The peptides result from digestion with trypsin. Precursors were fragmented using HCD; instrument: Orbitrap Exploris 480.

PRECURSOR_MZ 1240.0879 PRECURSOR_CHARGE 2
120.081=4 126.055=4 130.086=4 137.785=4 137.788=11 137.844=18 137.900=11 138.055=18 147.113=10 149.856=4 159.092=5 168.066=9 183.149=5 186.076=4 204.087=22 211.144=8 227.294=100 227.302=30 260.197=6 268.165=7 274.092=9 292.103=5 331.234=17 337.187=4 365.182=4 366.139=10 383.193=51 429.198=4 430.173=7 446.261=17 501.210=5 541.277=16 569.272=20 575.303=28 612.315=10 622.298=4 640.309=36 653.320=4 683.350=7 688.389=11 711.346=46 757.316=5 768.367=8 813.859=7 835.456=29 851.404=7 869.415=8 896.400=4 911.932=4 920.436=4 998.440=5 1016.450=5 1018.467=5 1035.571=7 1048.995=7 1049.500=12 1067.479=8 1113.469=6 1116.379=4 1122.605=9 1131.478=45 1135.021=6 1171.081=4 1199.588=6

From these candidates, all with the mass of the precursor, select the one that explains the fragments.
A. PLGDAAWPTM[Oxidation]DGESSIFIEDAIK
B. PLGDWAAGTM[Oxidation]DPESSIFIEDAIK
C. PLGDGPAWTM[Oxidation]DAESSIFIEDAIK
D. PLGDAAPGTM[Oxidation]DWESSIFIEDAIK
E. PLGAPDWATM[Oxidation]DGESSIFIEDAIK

B (PLGDWAAGTM[Oxidation]DPESSIFIEDAIK).

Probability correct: 99%
Fragment assignments:
120.08 → imm. F
130.09 → y(1)-NH3+
147.11 → y(1)+
159.09 → imm. W
183.15 → a(2)+
211.14 → b(2)+
260.20 → y(2)+
268.17 → b(3)+
331.23 → y(3)+
365.18 → b(4)-H2O+
383.19 → b(4)+
429.20 → internal-IEDA
430.17 → internal-GDWA
446.26 → y(4)+
541.28 → a(5)+
569.27 → b(5)+
575.30 → y(5)+
612.32 → a(6)+
622.30 → b(6)-H2O+
640.31 → b(6)+
683.35 → a(7)+
688.39 → y(6)+
711.35 → b(7)+
768.37 → b(8)+
835.46 → y(7)+
851.40 → b(9)-H2O+
869.42 → b(9)+
911.93 → y(17)-NH3++
920.44 → y(17)++
998.44 → b(10)-H2O+
1016.45 → b(10)+
1035.57 → y(9)+
1049.00 → y(19)++
1049.50 → y(19)++ 13C
1067.48 → b(11)-CH4SO+
1113.47 → b(11)-H2O+
1122.61 → y(10)+
1131.48 → b(11)+
1135.02 → y(21)++